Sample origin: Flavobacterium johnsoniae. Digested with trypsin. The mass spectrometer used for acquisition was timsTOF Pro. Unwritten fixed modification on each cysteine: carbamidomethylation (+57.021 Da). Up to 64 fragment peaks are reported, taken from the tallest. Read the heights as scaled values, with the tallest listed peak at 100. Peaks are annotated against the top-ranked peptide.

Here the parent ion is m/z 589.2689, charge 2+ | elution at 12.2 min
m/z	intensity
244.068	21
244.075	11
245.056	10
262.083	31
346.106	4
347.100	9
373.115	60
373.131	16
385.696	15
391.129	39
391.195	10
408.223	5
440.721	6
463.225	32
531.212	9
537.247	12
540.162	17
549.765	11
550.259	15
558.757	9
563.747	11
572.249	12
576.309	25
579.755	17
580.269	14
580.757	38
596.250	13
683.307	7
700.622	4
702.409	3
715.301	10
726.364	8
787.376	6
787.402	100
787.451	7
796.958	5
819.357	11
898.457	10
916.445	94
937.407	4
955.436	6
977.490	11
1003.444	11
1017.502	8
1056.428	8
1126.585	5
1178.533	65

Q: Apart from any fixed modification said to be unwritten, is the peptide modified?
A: Negative.

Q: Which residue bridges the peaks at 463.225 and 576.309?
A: The two peaks differ by 113.084; this matches leucine or isoleucine (L/I), residue mass 113.084.

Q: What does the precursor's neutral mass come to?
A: Neutral mass: 1176.523 Da; formula: (m/z − 1.00728) × 2.

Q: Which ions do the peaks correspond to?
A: 463.225 [y4] | 576.309 [y5 +I] | 787.402 [y7 +PN] | 916.445 [y8 +E] | 1017.502 [y9 +T] | 262.083 [b2 +CT] | 391.129 [b3 +E] | 715.301 [b6 +PNI] | 385.696 [y7-NH3^2+] | 244.075 [b2-H2O] | 373.115 [b3-H2O] | 580.269 [prec-H2O^2+] | 580.757 [prec-NH3^2+]

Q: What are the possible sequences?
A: CTEPNISSNR
Confidence: very high
Other contenders: none